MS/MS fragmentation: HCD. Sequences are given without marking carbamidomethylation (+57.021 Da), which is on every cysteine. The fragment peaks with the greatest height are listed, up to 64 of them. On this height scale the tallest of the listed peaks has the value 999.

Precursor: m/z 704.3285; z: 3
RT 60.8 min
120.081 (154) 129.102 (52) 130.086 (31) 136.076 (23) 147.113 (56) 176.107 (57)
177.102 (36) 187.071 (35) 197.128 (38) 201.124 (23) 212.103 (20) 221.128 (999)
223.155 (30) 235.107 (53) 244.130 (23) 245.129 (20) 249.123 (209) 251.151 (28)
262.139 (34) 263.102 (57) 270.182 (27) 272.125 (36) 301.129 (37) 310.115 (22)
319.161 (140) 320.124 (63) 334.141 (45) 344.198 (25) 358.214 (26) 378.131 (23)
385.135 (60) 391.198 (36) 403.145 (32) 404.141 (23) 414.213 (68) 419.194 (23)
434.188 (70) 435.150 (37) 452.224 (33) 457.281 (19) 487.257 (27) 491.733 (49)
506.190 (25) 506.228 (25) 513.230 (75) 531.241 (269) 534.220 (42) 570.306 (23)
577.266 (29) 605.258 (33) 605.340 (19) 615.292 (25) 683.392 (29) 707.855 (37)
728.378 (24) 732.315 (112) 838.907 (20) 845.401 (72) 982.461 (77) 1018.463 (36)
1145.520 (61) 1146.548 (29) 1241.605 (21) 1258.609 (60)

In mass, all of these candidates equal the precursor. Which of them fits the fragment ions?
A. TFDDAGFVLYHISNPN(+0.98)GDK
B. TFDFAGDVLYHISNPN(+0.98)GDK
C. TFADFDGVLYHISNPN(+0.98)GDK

Choose C, TFADFDGVLYHISNPN(+0.98)GDK. How many b and y ions match? 12 for A, 12 for B and 14 for C.

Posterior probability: 99%
Matched peaks: immonium F = 120.081; y1-H2O+ = 129.102; y1-NH3+ = 130.086; immonium Y = 136.076; y1+ = 147.113; internal AD = 187.071; internal IS = 201.124; internal NP = 212.103; a2+ = 221.128; internal HI-CO = 223.155; internal DF-CO = 235.107; y2-H2O+ = 244.130; b2+ = 249.123; internal HI = 251.151; y2+ = 262.139; internal DF = 263.102; internal GVL = 270.182; internal DGV = 272.125; internal YH = 301.129; y3+ = 319.161; internal FDG = 320.124; internal FAD = 334.141; internal DFD = 378.131; internal PN(+0.98)GD = 385.135; internal LYH = 414.213; internal FDGV = 419.194; y4+ = 434.188; internal DFDG = 435.150; internal HISN = 452.224; y9++ = 491.733; y5-H2O+ = 513.230; y5+ = 531.241; y13++ = 707.855; y7+ = 732.315; y15++ = 838.907; y8+ = 845.401; y9+ = 982.461; y10+ = 1145.520; y11+ = 1258.609